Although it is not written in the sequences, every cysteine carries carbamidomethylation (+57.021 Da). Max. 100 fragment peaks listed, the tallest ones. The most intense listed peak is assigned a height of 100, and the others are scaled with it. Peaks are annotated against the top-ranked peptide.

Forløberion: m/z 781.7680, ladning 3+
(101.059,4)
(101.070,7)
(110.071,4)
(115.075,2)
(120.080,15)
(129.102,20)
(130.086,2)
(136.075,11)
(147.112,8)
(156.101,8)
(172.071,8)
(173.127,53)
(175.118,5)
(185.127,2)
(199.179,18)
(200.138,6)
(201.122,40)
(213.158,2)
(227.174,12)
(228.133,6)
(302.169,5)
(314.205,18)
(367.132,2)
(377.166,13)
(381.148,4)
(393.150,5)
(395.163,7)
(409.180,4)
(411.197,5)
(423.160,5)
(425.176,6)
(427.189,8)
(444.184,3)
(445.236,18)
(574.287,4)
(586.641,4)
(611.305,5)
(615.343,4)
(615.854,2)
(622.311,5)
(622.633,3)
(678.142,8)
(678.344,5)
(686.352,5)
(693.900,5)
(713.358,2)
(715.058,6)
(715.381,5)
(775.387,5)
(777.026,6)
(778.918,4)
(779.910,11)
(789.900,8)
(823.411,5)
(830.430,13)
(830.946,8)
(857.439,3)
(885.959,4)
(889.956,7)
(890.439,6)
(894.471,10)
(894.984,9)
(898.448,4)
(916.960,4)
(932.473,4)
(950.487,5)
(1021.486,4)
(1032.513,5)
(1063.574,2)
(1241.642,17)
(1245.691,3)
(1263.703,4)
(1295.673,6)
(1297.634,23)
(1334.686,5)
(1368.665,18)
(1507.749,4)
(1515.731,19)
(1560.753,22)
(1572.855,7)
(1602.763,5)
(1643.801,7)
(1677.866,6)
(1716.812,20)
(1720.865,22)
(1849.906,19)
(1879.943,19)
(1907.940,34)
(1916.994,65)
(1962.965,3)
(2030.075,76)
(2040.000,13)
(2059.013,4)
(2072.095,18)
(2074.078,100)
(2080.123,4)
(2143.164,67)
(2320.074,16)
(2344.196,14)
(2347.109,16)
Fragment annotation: [(147.112, "y1 +K"), (693.900, "y14^2"), (1572.855, "y15 +W"), (1916.994, "y18 +EQS"), (2030.075, "y19 +I"), (2143.164, "y20 +I"), (715.058, "y20^3"), (201.122, "b2 +TV"), (314.205, "b3 +I"), (1063.574, "b20^2"), (129.102, "y1-H2O"), (130.086, "y1-NH3"), (200.138, "y2-H2O"), (885.959, "y17-NH3^2"), (950.487, "y18-NH3^2"), (173.127, "a2"), (101.070, "imm(Q)")]
Assignment: TVIIEQSWGSPKVTKDGVTVAK (90%)
Chemical formula: C105H175N27O33 | Theoretical neutral mass: 2342.2846 Da | Intensity explained: 33% | Bond coverage: 7 of 21 | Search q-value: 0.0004

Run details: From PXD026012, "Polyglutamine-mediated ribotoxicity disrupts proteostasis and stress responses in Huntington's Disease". Species in the dataset: Homo sapiens and Mus musculus. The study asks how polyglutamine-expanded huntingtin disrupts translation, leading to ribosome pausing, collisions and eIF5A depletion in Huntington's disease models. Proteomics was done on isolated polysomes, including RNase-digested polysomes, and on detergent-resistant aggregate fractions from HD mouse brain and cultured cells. Sample details: method: HCD, Orbitrap MS/MS peak list (MaxQuant). Proteins were digested with trypsin. The peak lists were processed by MaxQuant, which moves fragments of known charge to their 1+ m/z.